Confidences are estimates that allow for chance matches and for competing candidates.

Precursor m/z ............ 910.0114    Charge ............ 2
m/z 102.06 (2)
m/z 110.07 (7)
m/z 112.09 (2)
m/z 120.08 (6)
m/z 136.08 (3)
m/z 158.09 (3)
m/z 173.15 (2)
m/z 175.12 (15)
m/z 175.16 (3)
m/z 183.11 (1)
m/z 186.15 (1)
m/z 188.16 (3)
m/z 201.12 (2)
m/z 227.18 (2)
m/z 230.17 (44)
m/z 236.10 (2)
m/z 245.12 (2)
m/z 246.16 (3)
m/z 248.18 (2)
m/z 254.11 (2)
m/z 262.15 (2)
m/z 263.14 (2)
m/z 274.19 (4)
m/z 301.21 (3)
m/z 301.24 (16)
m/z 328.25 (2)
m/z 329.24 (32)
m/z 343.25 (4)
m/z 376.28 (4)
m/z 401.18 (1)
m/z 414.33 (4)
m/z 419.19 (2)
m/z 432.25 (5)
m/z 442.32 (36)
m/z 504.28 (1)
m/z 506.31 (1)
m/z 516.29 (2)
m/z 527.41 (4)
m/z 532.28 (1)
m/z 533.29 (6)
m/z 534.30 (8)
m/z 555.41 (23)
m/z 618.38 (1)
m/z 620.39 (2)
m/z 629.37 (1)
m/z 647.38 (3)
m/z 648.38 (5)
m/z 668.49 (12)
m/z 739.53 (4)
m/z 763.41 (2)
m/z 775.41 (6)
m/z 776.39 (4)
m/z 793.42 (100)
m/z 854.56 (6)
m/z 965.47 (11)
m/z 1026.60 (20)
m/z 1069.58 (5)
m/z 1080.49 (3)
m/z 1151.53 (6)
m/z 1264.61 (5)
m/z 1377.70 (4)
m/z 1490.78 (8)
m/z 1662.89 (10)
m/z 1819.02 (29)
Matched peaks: 112.09 [immonium R-NH3], 120.08 [immonium F], 158.09 [y_1-NH3], 175.12 [y_1], 183.11 [internal LS-H2O], 201.12 [internal LS], 227.18 [internal LI], 230.17 [cleaved tag], 245.12 [y_2-NH3], 262.15 [y_2], 301.24 [a_1], 329.24 [b_1], 414.33 [a_2], 419.19 [internal PSSF], 442.32 [b_2], 527.41 [a_3], 532.28 [internal PSSFL], 555.41 [b_3], 668.49 [b_4], 739.53 [b_5], 775.41 [y_7-H2O], 776.39 [y_7-NH3], 793.42 [y_7], 854.56 [b_6], 965.47 [y_9], 1026.60 [b_8], 1080.49 [y_10], 1151.53 [y_11], 1264.61 [y_12], 1377.70 [y_13], 1490.78 [y_14], 1819.02 [precursor]
Peptide: (+229.16)-VLILADGDPSSFLSR
Match probability: 0.99
Modifications: a TMT 6/10/11-plex tag on the N-terminus; Elemental formula: C79[13C]4H136N19[15N]O25; Calculated monoisotopic mass: 1818.0090 Da; Error: -0.4 ppm; Explained intensity: 81%; Backbone bonds with an ion: 9 of 14; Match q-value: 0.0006; Taxon: Homo sapiens; Measured neutral mass: 1818.008 Da

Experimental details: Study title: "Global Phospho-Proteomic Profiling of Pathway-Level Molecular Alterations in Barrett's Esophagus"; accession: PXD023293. Sample species: Homo sapiens. The sample: material: esophageal biopsy; multiplexed: Barrett's esophagus, paired adjacent normal and non-Barrett's control biopsies. Enzyme: trypsin. Analysis was carried out on Q Exactive HF-X. Multiply charged fragments may be listed at their singly charged m/z, since the data were charge-deconvoluted.